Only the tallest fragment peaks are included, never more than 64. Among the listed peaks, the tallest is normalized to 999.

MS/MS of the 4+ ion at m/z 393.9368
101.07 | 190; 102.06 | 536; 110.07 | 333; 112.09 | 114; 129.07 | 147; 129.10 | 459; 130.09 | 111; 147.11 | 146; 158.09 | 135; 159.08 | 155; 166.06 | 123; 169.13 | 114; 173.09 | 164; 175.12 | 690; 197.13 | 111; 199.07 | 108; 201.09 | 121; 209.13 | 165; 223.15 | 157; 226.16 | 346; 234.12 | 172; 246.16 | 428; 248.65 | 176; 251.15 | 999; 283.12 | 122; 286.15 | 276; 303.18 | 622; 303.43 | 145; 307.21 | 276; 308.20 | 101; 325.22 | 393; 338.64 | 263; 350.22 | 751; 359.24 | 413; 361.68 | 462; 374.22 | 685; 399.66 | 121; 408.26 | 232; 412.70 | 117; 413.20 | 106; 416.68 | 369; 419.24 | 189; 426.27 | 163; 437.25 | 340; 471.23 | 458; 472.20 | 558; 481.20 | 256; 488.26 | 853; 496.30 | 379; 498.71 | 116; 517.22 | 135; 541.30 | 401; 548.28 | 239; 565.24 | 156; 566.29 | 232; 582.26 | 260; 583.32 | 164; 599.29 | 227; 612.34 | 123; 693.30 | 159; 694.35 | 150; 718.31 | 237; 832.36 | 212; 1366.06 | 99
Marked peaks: 102.06 imm. E | 110.07 imm. H | 112.09 imm. R-NH3 | 158.09 y1-NH3 | 175.12 y1 | 209.13 b2-NH3 | 226.16 b2 | 246.16 y2 | 248.65 y4++ | 307.21 b3-H2O | 308.20 b3-NH3 | 325.22 b3 | 359.24 y3 | 408.26 b4-H2O | 413.20 internal PVTD | 416.68 y6++ | 426.27 b4 | 472.20 y7-H2O++ | 481.20 y7++ | 496.30 y4 | 541.30 b5 | 612.34 b6 | 718.31 y5 | 832.36 y6
Rank 1: KPVTDAENC[Cysteinyl]HLAR 90%
Modified residues: cysteinylation on C9
Error: -0.2 ppm
Intensity explained: 40%
Protein match: Serotransferrin (TF, Q29443)
Location: 595-607
Protein's organism: Bos taurus
Precursor neutral mass: 1571.718 Da
Order not shown by the fragments: K1-P2

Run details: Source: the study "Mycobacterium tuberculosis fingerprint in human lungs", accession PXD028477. The study's record names Homo sapiens and Mycobacterium tuberculosis H37Rv. The protease used was trypsin. What were the spectra measured on? Q Exactive HF-X.